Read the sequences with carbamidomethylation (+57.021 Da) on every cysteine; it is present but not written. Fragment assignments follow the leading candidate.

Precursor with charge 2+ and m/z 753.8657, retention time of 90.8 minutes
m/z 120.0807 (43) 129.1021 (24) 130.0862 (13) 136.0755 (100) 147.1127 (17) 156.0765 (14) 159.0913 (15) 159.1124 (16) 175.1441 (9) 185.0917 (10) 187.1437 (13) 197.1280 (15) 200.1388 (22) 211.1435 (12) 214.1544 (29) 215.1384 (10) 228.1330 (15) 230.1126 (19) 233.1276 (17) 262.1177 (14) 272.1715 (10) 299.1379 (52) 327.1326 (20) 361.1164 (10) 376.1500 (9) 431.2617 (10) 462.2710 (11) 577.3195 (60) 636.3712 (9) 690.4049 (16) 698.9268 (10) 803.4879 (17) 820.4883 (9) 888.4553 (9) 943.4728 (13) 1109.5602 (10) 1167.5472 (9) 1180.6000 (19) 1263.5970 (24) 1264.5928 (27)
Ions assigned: {"136.0755": "immonium Y", "299.1379": "a2+", "129.1021": "y1-H2O+", "327.1326": "b2+", "1180.6000": "y10+", "147.1127": "y1+", "130.0862": "y1-NH3+", "1109.5602": "y9+", "361.1164": "internal ACE", "820.4883": "y7+", "636.3712": "y5+"}
Putative peptide: YYACEALYNIVK
Probability: 90%
Other possibilities: -
Mods: only the fixed ones
Calculated mass: 1505.7225 Da
Intensity explained: 36%
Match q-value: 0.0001
Source protein: Protein VAC14 homolog (VAC14, Q08AM6)
Species: Homo sapiens
Precursor neutral mass: 1505.717 Da
Order not fixed by the main ion series: C4-E5, A6-L7, Y8-V11

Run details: Biological source: Homo sapiens. For digestion, trypsin was used. Fragmentation by HCD; spectra measured on Q Exactive HF.